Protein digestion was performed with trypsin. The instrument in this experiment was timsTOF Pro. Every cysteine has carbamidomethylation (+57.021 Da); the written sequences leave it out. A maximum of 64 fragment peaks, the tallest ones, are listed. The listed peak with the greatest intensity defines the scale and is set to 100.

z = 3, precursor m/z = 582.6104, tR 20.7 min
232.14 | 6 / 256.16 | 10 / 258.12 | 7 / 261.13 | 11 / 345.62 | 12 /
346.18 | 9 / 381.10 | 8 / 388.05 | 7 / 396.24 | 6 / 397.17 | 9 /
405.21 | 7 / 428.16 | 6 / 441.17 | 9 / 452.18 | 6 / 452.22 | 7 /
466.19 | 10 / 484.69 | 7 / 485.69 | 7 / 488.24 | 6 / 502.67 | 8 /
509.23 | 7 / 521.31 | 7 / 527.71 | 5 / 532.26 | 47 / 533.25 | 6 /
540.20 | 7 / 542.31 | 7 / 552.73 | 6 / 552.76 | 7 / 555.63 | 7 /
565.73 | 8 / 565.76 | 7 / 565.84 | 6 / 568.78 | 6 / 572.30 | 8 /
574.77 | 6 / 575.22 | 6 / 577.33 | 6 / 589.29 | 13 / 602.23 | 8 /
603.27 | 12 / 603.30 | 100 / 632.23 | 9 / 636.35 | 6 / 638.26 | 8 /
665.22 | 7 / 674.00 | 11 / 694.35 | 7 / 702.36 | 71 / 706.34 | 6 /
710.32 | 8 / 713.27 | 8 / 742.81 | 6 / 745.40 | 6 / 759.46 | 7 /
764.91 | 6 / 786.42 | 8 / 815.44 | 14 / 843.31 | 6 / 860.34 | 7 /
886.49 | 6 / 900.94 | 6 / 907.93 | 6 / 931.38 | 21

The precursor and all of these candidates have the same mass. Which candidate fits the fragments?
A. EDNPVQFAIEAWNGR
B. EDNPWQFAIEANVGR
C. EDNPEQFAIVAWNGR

Answer: C (EDNPEQFAIVAWNGR).

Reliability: secure
Annotated peaks:
232.14: y2
258.12: y4-NH3^2
346.18: y3
532.26: y4
603.30: y5
694.35: y12^2
702.36: y6
713.27: b6
815.44: y7
843.31: b7-NH3
860.34: b7
886.49: y8
931.38: b8